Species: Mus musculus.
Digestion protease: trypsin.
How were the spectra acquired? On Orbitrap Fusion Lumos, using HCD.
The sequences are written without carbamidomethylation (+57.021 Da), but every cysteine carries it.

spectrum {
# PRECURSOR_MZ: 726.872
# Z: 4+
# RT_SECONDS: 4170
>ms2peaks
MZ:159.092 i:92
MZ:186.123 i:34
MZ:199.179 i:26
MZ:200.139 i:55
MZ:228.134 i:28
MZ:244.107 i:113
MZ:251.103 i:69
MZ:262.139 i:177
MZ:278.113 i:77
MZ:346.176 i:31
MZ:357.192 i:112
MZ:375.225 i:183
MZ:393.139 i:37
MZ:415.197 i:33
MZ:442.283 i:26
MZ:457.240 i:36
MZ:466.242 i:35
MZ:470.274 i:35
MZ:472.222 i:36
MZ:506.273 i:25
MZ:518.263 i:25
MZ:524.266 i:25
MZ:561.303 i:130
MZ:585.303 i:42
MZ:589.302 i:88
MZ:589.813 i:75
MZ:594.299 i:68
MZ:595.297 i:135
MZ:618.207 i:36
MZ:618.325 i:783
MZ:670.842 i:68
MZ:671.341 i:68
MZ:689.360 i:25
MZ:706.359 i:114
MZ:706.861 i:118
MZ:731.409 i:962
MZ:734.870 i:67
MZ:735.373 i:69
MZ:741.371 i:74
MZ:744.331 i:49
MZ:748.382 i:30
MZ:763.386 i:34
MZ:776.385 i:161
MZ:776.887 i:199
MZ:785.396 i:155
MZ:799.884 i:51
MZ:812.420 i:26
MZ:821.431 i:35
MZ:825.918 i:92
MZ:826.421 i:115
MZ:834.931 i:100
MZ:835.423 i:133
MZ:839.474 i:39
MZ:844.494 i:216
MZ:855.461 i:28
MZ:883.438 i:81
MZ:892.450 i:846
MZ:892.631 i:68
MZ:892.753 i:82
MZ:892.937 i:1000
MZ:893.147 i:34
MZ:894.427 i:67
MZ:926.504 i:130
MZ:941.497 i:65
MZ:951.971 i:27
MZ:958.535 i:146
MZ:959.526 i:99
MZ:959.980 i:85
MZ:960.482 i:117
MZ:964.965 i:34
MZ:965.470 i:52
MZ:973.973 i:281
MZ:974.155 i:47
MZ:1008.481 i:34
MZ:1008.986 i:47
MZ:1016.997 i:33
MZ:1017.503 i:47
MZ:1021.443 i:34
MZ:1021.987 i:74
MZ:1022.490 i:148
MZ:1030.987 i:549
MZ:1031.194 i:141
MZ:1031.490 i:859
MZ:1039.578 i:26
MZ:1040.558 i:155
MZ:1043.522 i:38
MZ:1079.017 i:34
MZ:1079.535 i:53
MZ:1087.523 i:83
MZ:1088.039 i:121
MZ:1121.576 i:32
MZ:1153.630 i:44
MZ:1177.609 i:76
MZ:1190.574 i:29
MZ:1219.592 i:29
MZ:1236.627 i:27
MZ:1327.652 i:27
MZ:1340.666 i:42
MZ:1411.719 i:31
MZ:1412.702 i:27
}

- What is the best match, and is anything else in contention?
  #1 GKAEAHFSLVHYAGTVDYNIIGWLDK [99%]

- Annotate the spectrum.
  y2: 262.139
y3: 375.225
y4: 561.303
y5: 618.325
y6: 731.409
y7: 844.494
y8: 958.535
y10: 1236.627
y23^3: 883.438
b2: 186.123
b5: 457.240
b6: 594.299
b7: 741.371
b9: 941.497
b10: 1040.558
b11: 1177.609
b11^2: 589.302
b12: 1340.666
b12^2: 670.842
b13: 1411.719
b13^2: 706.359
b14^2: 734.870
b15^2: 785.396
b16^2: 834.931
b17^2: 892.450
b17^3: 595.297
b18^2: 973.973
b19^2: 1030.987
b20^2: 1087.523
y10-17: 1219.592
b15-18^2: 776.385
b15-17^2: 776.887
b16-18^2: 825.918
b16-17^2: 826.421
b18-18^2: 964.965
b18-17^2: 965.470
b19-18^2: 1021.987
b19-17^2: 1022.490
b20-17^2: 1079.017
internal KA: 200.139
internal NI: 228.134
internal GW: 244.107
internal YN: 278.113
internal IGW: 357.192
internal DYN: 393.139
internal WLD: 415.197
internal IIGW: 470.274
internal GWLD: 472.222
immonium W: 159.092
b12^2 iso1: 671.341
b13^2 iso1: 706.861
b14^2 iso1: 735.373
b19^2 iso1: 1031.490